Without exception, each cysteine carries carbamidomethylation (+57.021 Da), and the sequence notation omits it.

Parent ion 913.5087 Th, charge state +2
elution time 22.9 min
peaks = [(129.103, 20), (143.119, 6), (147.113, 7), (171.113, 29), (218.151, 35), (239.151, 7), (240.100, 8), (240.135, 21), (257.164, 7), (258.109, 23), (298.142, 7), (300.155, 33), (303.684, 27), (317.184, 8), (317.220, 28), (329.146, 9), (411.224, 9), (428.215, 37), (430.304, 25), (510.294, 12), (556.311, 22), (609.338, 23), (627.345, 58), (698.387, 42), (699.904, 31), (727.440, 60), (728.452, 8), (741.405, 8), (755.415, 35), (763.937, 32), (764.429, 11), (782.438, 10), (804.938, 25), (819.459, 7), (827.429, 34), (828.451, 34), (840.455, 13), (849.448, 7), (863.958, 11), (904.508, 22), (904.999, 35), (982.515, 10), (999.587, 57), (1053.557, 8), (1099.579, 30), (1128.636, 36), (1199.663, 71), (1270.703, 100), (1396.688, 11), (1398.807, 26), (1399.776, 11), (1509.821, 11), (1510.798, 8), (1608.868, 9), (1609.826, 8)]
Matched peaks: 147.113: y1+ +K; 218.151: y2+ +A; 317.220: y3+ +V; 430.304: y4+ +I; 727.440: y7+ +PAE; 999.587: y10+ +SGK; 1128.636: y11+ +E; 1199.663: y12+ +A; 1270.703: y13+ +A; 1398.807: y14+ +K; 699.904: y14++; 763.937: y15++ +Q; 828.451: y16++ +E; 171.113: b2+ +VA; 300.155: b3+ +E; 428.215: b4+ +Q; 556.311: b5+ +K; 627.345: b6+ +A; 698.387: b7+ +A; 827.429: b8+ +E; 1099.579: b11+ +SGK; 1608.868: b16+; 804.938: b16++; 840.455: b17++ +A; 129.103: y1-H2O+; 1509.821: y15-NH3+; 755.415: y15-NH3++; 819.459: y16-H2O++; 609.338: b6-H2O+; 143.119: a2+; 904.508: precursor-H2O++; 904.999: precursor-NH3++; 240.100: internal EQ-H2O; 257.164: internal QK; 258.109: internal EQ; 298.142: internal PAE; 329.146: internal AEQ; 411.224: internal PAEI; 510.294: internal PAEIV
Possible sequences:
* VAEQKAAESGKPAEIVAK (high)
Formula: C79H136N22O27
Calculated mass: 1824.9945 Da
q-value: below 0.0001
Precursor neutral mass: 1825.003 Da
Residues whose order the peaks leave open: V1-A2, S9-K11, P12-E14

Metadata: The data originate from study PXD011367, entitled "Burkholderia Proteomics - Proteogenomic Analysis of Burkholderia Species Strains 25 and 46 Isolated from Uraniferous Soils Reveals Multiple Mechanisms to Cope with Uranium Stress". Taxon: Burkholderia sp. H5.7(2011). The sample: strain: SRS-46; genome: SAMN08567954; material: cells; treatment: uranyl nitrate; dose: 1000 µM uranium; time: 1 day; medium: 4 M medium with 0.04% yeast extract. Enzyme: trypsin. Mass spectrometer used: Q Exactive.